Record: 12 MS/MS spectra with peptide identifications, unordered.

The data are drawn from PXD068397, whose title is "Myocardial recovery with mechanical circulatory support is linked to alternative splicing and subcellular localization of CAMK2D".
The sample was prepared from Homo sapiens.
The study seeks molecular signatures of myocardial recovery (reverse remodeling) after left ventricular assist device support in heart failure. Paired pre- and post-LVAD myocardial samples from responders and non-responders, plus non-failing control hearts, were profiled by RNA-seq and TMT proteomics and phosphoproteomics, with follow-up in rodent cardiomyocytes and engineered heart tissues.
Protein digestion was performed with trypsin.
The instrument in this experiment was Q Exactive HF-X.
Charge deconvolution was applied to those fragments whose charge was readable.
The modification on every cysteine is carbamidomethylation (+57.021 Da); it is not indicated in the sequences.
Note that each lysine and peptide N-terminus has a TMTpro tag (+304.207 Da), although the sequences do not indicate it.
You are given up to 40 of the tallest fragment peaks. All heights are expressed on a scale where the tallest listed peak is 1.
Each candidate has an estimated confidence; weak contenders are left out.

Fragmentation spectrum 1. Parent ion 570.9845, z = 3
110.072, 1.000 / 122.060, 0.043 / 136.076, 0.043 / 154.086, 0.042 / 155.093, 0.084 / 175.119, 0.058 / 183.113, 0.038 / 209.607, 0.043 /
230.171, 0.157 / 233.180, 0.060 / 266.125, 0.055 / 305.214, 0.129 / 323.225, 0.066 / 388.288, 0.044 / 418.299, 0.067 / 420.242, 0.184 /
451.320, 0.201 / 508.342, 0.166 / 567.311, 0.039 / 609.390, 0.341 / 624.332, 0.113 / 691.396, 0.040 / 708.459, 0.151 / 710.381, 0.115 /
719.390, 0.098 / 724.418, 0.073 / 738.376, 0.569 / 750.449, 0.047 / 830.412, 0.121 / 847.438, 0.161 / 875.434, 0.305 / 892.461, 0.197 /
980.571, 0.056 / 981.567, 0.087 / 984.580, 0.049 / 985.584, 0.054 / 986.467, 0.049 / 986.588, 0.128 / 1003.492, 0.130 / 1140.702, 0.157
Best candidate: DFGNHQVTGK (near certain)
Elemental formula: C63[13C]14H121N17[15N]4O22
Mass error: -1.7 ppm
Fragment annotation: 451.320 (y1); 508.342 (y2); 609.390 (y3); 708.459 (y4); 420.242 (b1); 567.311 (b2); 624.332 (b3); 738.376 (b4); 875.434 (b5); 1003.492 (b6); 986.467 (b6-NH3); 710.381 (a4); 847.438 (a5); 266.125 (HQ internal); 110.072 (imm. H); 305.214 (cleaved tag)

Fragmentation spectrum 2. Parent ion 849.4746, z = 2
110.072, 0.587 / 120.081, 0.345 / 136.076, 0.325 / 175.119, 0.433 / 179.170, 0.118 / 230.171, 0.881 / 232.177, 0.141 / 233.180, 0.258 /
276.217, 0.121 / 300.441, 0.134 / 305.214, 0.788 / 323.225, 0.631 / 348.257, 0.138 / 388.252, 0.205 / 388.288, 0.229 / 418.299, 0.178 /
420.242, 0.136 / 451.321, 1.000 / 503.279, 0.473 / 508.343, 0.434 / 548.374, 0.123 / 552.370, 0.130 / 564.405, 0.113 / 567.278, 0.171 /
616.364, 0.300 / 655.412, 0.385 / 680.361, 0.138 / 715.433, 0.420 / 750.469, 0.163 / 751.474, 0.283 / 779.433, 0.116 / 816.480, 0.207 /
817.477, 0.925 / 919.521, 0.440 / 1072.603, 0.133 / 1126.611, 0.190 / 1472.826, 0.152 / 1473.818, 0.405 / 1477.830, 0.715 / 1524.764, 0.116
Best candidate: M(+15.99)DLVTYFGK (near certain)
Elemental formula: C66[13C]14H126N12[15N]4O21S
Mass error: -0.5 ppm
Fragment annotation: 451.321 (y1); 508.343 (y2); 655.412 (y3); 919.521 (y5); 567.278 (b2); 680.361 (b3); 779.433 (b4); 503.279 (b2-CH4SO); 616.364 (b3-CH4SO); 715.433 (b4-CH4SO); 816.480 (b5-CH4SO); 1126.611 (b7-CH4SO); 817.477 (precursor-CH4SO^2); 120.081 (imm. F); 136.076 (imm. Y); 305.214 (cleaved tag)

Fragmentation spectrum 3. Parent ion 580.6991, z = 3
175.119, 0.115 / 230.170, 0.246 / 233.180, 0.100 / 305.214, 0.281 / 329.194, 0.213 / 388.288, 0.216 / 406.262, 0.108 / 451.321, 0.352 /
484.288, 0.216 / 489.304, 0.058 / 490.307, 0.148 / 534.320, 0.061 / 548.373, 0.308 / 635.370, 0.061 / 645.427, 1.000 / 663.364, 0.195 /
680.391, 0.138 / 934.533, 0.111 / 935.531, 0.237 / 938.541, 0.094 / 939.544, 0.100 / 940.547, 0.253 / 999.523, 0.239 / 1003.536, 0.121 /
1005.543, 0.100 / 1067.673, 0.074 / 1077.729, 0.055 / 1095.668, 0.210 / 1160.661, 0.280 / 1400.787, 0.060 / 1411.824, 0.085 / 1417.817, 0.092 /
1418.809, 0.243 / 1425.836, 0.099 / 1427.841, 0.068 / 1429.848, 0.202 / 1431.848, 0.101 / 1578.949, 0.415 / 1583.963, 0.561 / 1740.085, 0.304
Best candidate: TQEKPPK (near certain)
Elemental formula: C60[13C]21H137N13[15N]6O21
Mass error: -0.5 ppm
Fragment annotation: 451.321 (y1); 548.373 (y2); 645.427 (y3); 1077.729 (y4); 406.262 (b1); 534.320 (b2); 663.364 (b3); 1095.668 (b4); 635.370 (a3); 1067.673 (a4); 1740.085 (precursor); 305.214 (cleaved tag)

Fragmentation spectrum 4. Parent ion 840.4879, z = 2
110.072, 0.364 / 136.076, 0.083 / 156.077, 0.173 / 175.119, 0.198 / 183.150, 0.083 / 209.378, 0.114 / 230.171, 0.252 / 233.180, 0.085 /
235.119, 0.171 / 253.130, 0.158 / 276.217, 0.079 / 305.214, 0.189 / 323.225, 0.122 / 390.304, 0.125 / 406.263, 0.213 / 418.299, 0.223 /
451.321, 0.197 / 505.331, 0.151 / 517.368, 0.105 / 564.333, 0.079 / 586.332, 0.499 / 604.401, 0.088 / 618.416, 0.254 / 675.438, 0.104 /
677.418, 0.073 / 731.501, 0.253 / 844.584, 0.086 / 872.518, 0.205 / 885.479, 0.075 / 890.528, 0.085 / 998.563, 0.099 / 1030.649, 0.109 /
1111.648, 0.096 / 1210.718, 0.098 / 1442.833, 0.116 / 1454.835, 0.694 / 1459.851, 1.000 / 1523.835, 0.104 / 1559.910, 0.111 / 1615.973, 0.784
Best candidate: TVLLLADQM(+15.99)ISR (near certain)
Elemental formula: C67[13C]7H131N17[15N]2O22S
Mass error: +0.0 ppm
Fragment annotation: 175.119 (y1); 406.263 (b1); 505.331 (b2); 618.416 (b3); 731.501 (b4); 844.584 (b5); 1030.649 (b7); 586.332 (y5-CH4SO); 885.479 (y8-CH4SO); 998.563 (y9-CH4SO); 1111.648 (y10-CH4SO); 1210.718 (y11-CH4SO); 305.214 (cleaved tag)

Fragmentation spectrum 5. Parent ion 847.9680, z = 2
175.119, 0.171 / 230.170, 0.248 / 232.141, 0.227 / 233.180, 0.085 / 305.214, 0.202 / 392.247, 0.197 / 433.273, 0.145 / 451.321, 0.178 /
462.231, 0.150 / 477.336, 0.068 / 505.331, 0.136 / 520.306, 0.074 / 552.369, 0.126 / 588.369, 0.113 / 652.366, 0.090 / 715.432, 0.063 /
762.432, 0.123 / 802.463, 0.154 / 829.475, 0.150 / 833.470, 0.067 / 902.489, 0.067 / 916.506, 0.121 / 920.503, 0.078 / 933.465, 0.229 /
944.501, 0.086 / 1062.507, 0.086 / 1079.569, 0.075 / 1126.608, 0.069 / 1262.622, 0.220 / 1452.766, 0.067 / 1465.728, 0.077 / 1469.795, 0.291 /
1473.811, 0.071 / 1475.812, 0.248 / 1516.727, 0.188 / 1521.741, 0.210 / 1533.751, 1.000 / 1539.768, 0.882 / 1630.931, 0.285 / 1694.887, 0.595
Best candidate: SLM(+15.99)VDNYTK (very likely)
Elemental formula: C62[13C]14H125N13[15N]4O23S
Mass error: +0.5 ppm
Fragment annotation: 451.321 (y1); 552.369 (y2); 715.432 (y3); 829.475 (y4); 944.501 (y5); 392.247 (b1); 505.331 (b2); 652.366 (b3); 1126.608 (y7-CH4SO); 588.369 (b3-CH4SO); 802.463 (b5-CH4SO); 916.506 (b6-CH4SO); 1079.569 (b7-CH4SO); 477.336 (a2); 305.214 (cleaved tag)

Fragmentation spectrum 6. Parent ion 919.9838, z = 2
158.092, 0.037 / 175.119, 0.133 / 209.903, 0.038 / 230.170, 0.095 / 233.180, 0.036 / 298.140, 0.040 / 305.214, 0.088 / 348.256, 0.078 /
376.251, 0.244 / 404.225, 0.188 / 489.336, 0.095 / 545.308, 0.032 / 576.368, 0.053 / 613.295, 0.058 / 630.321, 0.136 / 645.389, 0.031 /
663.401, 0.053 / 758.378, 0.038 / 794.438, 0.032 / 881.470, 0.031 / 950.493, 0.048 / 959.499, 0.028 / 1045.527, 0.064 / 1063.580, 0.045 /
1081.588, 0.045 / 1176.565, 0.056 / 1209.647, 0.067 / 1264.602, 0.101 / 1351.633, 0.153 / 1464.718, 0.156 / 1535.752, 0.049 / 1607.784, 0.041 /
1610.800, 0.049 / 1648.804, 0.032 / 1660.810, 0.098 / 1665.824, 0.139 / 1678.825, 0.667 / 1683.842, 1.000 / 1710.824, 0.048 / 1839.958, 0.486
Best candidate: ALSSMSSLQPEASAR (near certain)
Elemental formula: C70[13C]7H132N20[15N]2O27S
Mass error: +0.1 ppm
Fragment annotation: 175.119 (y1); 404.225 (y4); 630.321 (y6); 758.378 (y7); 1045.527 (y10); 1176.565 (y11); 376.251 (b1); 489.336 (b2); 576.368 (b3); 663.401 (b4); 794.438 (b5); 881.470 (b6); 1081.588 (b8); 1209.647 (b9); 158.092 (y1-NH3); 613.295 (y6-NH3); 645.389 (b4-H2O); 950.493 (b7-H2O); 1063.580 (b8-H2O); 348.256 (a1); 298.140 (PEA internal); 305.214 (cleaved tag)

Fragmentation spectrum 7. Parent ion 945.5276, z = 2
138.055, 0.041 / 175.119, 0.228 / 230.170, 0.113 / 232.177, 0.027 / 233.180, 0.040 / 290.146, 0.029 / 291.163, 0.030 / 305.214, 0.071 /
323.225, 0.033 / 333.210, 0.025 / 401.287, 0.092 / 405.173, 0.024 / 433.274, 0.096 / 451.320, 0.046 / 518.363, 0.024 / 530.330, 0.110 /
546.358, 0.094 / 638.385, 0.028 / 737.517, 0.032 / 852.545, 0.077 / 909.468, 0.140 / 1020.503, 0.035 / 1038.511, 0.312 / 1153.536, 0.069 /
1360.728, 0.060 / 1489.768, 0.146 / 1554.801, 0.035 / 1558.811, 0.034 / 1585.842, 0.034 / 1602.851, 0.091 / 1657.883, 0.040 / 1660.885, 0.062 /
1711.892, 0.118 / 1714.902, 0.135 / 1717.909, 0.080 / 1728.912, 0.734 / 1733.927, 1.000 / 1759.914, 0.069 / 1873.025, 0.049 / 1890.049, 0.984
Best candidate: KDESYEELLR (near certain)
Elemental formula: C71[13C]14H138N16[15N]4O27
Mass error: +0.8 ppm
Fragment annotation: 175.119 (y1); 401.287 (y3); 530.330 (y4); 909.468 (y7); 1038.511 (y8); 1153.536 (y9); 737.517 (b1); 852.545 (b2); 1360.728 (b6); 1489.768 (b7); 1602.851 (b8); 1020.503 (y8-H2O); 1890.049 (precursor); 305.214 (cleaved tag)

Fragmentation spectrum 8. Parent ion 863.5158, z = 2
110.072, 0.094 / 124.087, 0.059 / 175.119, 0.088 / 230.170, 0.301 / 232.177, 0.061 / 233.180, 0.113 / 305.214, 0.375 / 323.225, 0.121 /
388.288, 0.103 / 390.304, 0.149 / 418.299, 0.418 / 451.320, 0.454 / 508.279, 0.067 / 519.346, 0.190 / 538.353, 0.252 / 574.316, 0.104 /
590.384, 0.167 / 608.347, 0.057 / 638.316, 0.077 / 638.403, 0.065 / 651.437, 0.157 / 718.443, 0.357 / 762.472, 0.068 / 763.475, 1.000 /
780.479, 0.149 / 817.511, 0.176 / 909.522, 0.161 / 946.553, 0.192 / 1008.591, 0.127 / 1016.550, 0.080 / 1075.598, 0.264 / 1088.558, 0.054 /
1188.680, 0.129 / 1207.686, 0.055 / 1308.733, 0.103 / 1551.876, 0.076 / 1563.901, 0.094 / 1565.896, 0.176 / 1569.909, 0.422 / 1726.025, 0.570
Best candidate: LTAQVEELSK (near certain)
Elemental formula: C64[13C]14H134N14[15N]4O24
Mass error: +0.1 ppm
Fragment annotation: 451.320 (y1); 538.353 (y2); 651.437 (y3); 780.479 (y4); 909.522 (y5); 1008.591 (y6); 1207.686 (y8); 1308.733 (y9); 418.299 (b1); 519.346 (b2); 590.384 (b3); 718.443 (b4); 817.511 (b5); 946.553 (b6); 1075.598 (b7); 1188.680 (b8); 762.472 (y4-H2O); 390.304 (a1); 1726.025 (precursor); 305.214 (cleaved tag)

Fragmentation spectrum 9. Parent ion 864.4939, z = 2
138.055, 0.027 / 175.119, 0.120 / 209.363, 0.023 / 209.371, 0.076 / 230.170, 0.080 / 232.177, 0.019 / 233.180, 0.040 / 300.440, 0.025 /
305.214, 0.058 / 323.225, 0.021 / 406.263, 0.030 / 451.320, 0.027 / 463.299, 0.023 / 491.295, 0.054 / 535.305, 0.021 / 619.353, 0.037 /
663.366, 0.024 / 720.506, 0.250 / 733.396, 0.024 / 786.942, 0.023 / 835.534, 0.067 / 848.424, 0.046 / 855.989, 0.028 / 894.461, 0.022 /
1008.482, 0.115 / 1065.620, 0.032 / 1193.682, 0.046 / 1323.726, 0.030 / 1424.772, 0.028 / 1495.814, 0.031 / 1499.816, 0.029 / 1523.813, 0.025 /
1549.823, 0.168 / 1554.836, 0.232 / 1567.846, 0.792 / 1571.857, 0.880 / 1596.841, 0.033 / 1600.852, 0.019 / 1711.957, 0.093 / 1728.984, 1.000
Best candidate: TEQTEDLKR (near certain)
Elemental formula: C61[13C]14H128N16[15N]4O25
Mass error: +1.3 ppm
Fragment annotation: 175.119 (y1); 720.506 (y3); 835.534 (y4); 1065.620 (y6); 1193.682 (y7); 406.263 (b1); 535.305 (b2); 663.366 (b3); 1008.482 (b6); 855.989 (precursor-NH3^2); 305.214 (cleaved tag)

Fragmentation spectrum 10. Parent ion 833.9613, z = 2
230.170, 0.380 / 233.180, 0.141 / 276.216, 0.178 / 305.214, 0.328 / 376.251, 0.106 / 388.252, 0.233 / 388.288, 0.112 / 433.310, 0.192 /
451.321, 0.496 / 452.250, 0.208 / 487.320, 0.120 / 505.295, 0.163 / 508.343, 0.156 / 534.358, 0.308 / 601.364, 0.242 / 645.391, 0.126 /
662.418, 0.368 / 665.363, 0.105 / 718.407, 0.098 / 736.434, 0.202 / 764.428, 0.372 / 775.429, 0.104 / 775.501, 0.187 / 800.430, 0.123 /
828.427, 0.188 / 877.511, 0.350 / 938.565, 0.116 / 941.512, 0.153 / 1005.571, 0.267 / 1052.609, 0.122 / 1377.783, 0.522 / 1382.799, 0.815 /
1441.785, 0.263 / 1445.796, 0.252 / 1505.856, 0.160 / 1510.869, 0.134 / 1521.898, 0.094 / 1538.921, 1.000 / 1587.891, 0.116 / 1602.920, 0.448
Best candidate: M(+15.99)VNYIQM(+15.99)K (very likely)
Elemental formula: C61[13C]14H125N13[15N]4O20S2
Mass error: +0.1 ppm
Fragment annotation: 451.321 (y1); 452.250 (b1); 665.363 (b3); 828.427 (b4); 941.512 (b5); 433.310 (y1-H2O); 534.358 (y2-CH4SO); 662.418 (y3-CH4SO); 775.501 (y4-CH4SO); 938.565 (y5-CH4SO); 1052.609 (y6-CH4SO); 487.320 (b2-CH4SO); 601.364 (b3-CH4SO); 764.428 (b4-CH4SO); 877.511 (b5-CH4SO); 1005.571 (b6-CH4SO); 800.430 (a4); 305.214 (cleaved tag)

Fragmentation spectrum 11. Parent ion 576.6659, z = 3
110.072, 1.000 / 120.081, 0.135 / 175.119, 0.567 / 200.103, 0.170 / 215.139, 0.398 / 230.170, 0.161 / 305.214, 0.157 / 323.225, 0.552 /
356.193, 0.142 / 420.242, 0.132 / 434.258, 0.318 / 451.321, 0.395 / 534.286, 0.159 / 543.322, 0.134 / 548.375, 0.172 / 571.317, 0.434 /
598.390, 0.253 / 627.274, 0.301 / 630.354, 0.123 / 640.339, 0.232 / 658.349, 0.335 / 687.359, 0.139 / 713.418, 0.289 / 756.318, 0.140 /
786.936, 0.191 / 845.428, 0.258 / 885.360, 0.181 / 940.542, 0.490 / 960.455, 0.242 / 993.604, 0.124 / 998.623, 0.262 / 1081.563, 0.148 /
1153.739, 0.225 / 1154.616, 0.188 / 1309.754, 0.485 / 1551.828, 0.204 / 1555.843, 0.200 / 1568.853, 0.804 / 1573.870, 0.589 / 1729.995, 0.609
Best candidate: DNVRPLQQLGQR (very likely)
Elemental formula: C67[13C]7H127N23[15N]2O22
Mass error: -0.3 ppm
Fragment annotation: 175.119 (y1); 420.242 (b1); 534.286 (b2); 713.418 (b10^2); 305.214 (cleaved tag)

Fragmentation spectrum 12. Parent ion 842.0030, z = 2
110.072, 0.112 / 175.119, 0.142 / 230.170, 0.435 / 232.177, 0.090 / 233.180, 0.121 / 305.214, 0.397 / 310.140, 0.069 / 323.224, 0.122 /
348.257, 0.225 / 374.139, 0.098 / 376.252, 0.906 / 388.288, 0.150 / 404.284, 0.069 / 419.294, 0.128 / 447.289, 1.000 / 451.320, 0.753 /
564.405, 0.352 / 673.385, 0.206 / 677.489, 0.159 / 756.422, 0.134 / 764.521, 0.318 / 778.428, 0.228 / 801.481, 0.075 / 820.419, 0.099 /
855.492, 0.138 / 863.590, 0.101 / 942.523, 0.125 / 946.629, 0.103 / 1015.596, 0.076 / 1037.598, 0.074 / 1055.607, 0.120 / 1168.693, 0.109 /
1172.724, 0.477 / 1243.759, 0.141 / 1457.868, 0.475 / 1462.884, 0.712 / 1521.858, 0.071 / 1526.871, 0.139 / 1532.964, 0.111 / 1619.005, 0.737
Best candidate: AAPEM(+15.99)VSLLK (near certain)
Elemental formula: C63[13C]14H133N13[15N]4O21S
Mass error: -1.1 ppm
Fragment annotation: 451.320 (y1); 564.405 (y2); 677.489 (y3); 764.521 (y4); 863.590 (y5); 376.252 (b1); 447.289 (b2); 673.385 (b4); 820.419 (b5); 946.629 (y6-CH4SO); 1172.724 (y8-CH4SO); 1243.759 (y9-CH4SO); 756.422 (b5-CH4SO); 855.492 (b6-CH4SO); 942.523 (b7-CH4SO); 1055.607 (b8-CH4SO); 1168.693 (b9-CH4SO); 348.257 (a1); 419.294 (a2); 374.139 (PEM(+15.99) internal); 305.214 (cleaved tag)